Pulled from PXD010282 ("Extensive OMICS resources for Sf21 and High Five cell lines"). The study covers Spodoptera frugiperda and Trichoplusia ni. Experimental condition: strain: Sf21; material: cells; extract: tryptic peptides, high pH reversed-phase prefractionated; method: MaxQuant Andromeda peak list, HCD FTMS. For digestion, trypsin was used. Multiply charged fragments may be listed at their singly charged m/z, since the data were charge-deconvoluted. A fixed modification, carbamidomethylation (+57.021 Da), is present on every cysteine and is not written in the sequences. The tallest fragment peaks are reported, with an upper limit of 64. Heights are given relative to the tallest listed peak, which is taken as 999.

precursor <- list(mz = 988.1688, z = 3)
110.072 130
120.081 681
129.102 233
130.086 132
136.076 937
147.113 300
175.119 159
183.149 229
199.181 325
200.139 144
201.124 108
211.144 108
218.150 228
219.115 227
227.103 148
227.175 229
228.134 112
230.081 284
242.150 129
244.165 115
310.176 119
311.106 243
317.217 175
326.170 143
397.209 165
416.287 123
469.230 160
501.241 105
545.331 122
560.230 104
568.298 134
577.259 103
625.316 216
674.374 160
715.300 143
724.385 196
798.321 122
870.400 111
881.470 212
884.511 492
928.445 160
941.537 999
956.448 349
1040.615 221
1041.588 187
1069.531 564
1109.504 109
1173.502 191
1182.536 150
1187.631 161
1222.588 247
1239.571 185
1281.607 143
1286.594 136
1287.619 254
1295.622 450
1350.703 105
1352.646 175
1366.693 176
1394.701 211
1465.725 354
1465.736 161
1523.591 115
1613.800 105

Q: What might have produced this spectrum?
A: ILQGEYDHLPEVAFYM[+15.9949]VGPIEEVVAK
P(correct): 99%
Next best: none found

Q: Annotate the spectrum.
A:
H immonium	110.072
F immonium	120.081
y1-18	129.102
y1-17	130.086
Y immonium	136.076
y1	147.113
int(LP-28)	183.149
a2	199.181
y2-18	200.139
y2-17	201.124
int(LP)	211.144
y2	218.150
int(AF)	219.115
int(PE)	227.103
b2	227.175
int(LQ)	242.150
int(YM[+15.9949])	311.106
y3	317.217
int(PEV)	326.170
int(PEVA)	397.209
y4	416.287
int(PIEE)	469.230
y5	545.331
int(PIEEV)	568.298
y6	674.374
y8	884.511
y9	941.537
b8	956.448
b9	1069.531
y11	1187.631
b11	1295.622
y12	1350.703
a12	1366.693
b12	1394.701
b13	1465.736

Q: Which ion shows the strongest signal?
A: Identity of m/z 941.537: y9 - the last 9 residues (GPIEEVVAK), charge 1+.

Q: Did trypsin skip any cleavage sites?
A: None.